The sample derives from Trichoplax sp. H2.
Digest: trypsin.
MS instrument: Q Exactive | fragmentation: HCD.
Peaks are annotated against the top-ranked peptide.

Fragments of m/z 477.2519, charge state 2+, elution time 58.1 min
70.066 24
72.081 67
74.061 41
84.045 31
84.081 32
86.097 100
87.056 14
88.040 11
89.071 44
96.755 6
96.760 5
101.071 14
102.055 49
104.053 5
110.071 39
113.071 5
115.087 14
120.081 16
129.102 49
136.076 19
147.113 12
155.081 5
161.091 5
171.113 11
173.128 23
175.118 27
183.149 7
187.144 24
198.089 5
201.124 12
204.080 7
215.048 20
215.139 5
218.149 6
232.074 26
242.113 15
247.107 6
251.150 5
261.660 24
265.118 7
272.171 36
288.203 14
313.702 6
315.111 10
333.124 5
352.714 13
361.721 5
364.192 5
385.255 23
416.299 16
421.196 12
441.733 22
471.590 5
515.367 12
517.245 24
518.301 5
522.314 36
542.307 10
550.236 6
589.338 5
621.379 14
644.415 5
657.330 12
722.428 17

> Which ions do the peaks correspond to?
70.066 Imm-P, 72.081 Imm-V, 74.061 Imm-T, 86.097 Imm-L/I, 110.071 Imm-H, 173.128 int(TV-CO), 175.118 y1+, 201.124 int(TV), 204.080 a2+, 232.074 b2+, 251.150 int(HL), 261.660 y4++, 272.171 y2+, 315.111 b3-H2O+, 333.124 b3+, 352.714 y6-H2O++, 361.721 y6++, 385.255 y3+, 441.733 y7++, 522.314 y4+, 621.379 y5+, 722.428 y6+

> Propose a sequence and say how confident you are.
AC[+57.0215]TVHLPR
ID confidence: almost certain

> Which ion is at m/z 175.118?
The peak at m/z 175.118 belongs to y1+, i.e. the last residue (R), charge 1+.